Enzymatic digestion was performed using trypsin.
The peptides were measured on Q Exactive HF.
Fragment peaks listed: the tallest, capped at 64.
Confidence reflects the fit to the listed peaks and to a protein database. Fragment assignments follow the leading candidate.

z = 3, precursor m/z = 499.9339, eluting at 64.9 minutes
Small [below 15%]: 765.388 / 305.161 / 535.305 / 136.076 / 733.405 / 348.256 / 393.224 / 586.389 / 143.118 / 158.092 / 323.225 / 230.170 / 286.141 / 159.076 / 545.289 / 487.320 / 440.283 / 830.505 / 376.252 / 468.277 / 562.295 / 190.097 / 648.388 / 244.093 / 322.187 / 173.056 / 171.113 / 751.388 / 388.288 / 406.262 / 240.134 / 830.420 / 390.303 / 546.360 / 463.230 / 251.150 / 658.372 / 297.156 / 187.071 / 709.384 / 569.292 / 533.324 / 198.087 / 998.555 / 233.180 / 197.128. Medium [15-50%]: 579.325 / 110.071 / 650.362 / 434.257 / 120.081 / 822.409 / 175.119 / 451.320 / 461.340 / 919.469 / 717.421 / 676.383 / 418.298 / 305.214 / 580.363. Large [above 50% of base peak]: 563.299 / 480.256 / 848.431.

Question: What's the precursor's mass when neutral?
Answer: Multiplying (m/z − 1.00728) by 3 gives a neutral mass of 1496.780 Da.

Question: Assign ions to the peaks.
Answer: 175.119 = y1 +R, 322.187 = y2 +F, 393.224 = y3 +A, 480.256 = y4 +S, 579.325 = y5 +V, 650.362 = y6 +A, 765.388 = y7 +D, 822.409 = y8 +G, 434.257 = b1 +[TMTpro]-E, 563.299 = b2 +E, 676.383 = b3 +L, 733.405 = b4 +G, 848.431 = b5 +D, 919.469 = b6 +A, 158.092 = y1-NH3, 305.161 = y2-NH3, 463.230 = y4-NH3, 562.295 = y5-NH3, 545.289 = b2-H2O, 658.372 = b3-H2O, 830.420 = b5-H2O, 406.262 = a1, 535.305 = a2, 648.388 = a3, 143.118 = internal LG-CO, 159.076 = internal SA, 171.113 = internal LG, 173.056 = internal GD, 187.071 = internal DA, 244.093 = internal GDA, 286.141 = internal LGD, 120.081 = imm(F), 305.214 = intact tag

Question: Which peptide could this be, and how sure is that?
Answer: [TMTpro]-EELGDAVSAFR 0.99

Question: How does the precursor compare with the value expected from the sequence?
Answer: m/z calculated: 499.9338. Resulting error: +0.2 ppm.

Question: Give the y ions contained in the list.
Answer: y1, y2, y3, y4, y5, y6, y7 and y8.